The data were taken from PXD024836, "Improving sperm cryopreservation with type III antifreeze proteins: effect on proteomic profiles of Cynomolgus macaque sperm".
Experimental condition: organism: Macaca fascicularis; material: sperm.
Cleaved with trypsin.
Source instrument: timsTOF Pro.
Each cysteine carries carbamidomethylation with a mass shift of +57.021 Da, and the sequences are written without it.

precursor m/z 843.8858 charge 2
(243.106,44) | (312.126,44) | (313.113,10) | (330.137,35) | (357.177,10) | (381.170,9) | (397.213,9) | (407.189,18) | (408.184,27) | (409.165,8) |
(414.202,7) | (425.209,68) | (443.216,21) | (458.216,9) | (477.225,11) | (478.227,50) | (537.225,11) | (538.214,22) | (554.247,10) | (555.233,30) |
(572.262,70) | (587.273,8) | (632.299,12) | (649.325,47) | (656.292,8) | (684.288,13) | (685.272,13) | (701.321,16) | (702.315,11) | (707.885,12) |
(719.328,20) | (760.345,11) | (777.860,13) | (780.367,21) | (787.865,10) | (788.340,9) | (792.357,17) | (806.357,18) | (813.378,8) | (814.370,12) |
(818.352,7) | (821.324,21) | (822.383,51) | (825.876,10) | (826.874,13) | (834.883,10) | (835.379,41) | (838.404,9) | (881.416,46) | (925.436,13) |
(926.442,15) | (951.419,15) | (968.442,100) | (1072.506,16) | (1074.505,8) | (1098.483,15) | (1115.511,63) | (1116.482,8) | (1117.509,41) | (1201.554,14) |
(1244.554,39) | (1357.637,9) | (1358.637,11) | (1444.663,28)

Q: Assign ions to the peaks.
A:
- 407.189: y3
- 478.227: y4
- 649.325: y5
- 780.367: y6
- 881.416: y7
- 968.442: y8
- 1115.511: y9
- 1244.554: y10
- 1357.637: y11
- 1444.663: y12
- 243.106: b2
- 330.137: b3
- 443.216: b4
- 572.262: b5
- 719.328: b6
- 806.357: b7
- 632.299: y5-17
- 951.419: y8-17
- 1098.483: y9-17
- 777.860: y13-18^2+
- 312.126: b3-18
- 313.113: b3-17
- 425.209: b4-18
- 554.247: b5-18
- 555.233: b5-17
- 701.321: b6-18
- 788.340: b7-18
- 834.883: precursor-18^2+
- 835.379: precursor-17^2+
- 458.216: QSLE internal
- 1358.637: y11 isotope

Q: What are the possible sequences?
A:
1) NQSLEFSTMK[Carbamyl]AEMK: good